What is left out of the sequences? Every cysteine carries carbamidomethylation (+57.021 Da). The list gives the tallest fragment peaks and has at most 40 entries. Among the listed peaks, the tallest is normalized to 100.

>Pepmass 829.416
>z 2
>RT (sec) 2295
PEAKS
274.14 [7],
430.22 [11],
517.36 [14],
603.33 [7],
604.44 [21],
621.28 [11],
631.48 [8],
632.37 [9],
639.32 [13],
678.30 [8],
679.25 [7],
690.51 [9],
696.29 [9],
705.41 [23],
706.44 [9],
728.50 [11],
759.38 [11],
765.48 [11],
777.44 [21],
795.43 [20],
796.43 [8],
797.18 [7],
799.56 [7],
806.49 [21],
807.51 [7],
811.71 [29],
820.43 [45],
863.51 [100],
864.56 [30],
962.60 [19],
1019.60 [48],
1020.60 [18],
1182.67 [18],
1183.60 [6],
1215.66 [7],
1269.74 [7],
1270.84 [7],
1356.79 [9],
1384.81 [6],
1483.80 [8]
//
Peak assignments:
430.22,y4
517.36,y5 +S
604.44,y6 +S
705.41,y7 +T
806.49,y8 +T
863.51,y9 +G
962.60,y10 +V
1019.60,y11 +G
1182.67,y12 +Y
1269.74,y13 +S
1356.79,y14 +S
728.50,y15^2+ +V
639.32,b6
696.29,b7 +G
795.43,b8 +V
1384.81,b15
1483.80,b16 +V
621.28,b6-18
678.30,b7-18
777.44,b8-18
820.43,prec-18^2+
706.44,y7 iso1
796.43,b8 iso1
807.51,y8 iso1
864.56,y9 iso1
1020.60,y11 iso1
1183.60,y12 iso1
Peptide call: MAVSSYGVGTTSSGVVR [99%]
Monoisotopic mass: 1656.8141 Da
Explained intensity: 81%
Bond coverage: 14 of 16
Source protein: Hypoxanthine phosphoribosyltransferase (H641_05175, U1GFA0)
Location: 69-85
Precursor neutral mass: 1656.817 Da

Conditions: The sample is from Cutibacterium granulosum DSM 20700. Cleaved with trypsin. Run on Orbitrap Fusion Lumos, fragmented with CID. Expect fragment mass errors of up to 0.5 m/z.